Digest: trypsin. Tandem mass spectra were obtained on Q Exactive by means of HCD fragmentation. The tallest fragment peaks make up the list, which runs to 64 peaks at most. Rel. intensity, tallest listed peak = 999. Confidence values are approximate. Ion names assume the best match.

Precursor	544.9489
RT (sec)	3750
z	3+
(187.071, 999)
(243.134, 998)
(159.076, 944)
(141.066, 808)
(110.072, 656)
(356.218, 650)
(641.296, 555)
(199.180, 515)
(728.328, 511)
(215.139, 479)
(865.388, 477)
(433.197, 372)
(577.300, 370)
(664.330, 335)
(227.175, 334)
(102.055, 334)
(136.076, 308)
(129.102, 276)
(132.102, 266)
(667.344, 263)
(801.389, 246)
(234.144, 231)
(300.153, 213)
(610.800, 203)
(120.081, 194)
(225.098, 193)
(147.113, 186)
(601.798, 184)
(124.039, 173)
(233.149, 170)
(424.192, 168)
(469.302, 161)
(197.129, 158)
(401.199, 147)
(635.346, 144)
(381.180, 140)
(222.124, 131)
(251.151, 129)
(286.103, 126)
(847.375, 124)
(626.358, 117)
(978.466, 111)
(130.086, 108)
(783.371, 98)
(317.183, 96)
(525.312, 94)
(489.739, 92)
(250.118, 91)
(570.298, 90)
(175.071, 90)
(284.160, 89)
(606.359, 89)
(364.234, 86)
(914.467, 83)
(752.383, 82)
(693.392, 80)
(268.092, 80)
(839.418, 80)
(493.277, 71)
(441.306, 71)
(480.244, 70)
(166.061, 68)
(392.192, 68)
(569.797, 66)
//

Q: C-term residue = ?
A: K, that is, lysine.

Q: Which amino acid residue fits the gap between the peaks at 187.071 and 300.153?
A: Observed difference: 113.082. Matching residue: leucine or isoleucine (L/I). Residue mass: 113.084.

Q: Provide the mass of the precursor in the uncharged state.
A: That works out to 1631.825 Da: (m/z − 1.00728) × 3.

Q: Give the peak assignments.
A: {"102.055": "E immonium", "110.072": "H immonium", "129.102": "y1-H2O+", "130.086": "y1-NH3+", "136.076": "Y immonium", "147.113": "y1+", "159.076": "a2+", "187.071": "b2+", "199.180": "IL-CO internal", "215.139": "EI-CO internal", "225.098": "HS internal", "227.175": "IL internal", "234.144": "y2+", "243.134": "EI internal", "251.151": "IH internal", "300.153": "b3+", "317.183": "y3-CH4SO+", "356.218": "EIL internal", "364.234": "LIH internal", "381.180": "y3+", "401.199": "y7-CH4SO++", "424.192": "y7-H2O++", "433.197": "y7++", "469.302": "ILEL internal", "480.244": "y4-CH4SO+", "489.739": "y8++", "493.277": "ELIH internal", "577.300": "y5-CH4SO+", "601.798": "y10-H2O++", "610.800": "y10++", "635.346": "y11-CH4SO++", "641.296": "y5+", "664.330": "y6-CH4SO+", "667.344": "y11++", "728.328": "y6+", "801.389": "y7-CH4SO+", "847.375": "y7-H2O+", "865.388": "y7+", "914.467": "y8-CH4SO+", "978.466": "y8+"}

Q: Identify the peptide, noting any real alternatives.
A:
- GEILELIHSPYM[Oxidation]SK | 99%

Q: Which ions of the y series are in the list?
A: y1, y2, y3, y5, y6, y7, y8, y10 and y11.

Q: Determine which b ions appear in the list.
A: b2 and b3.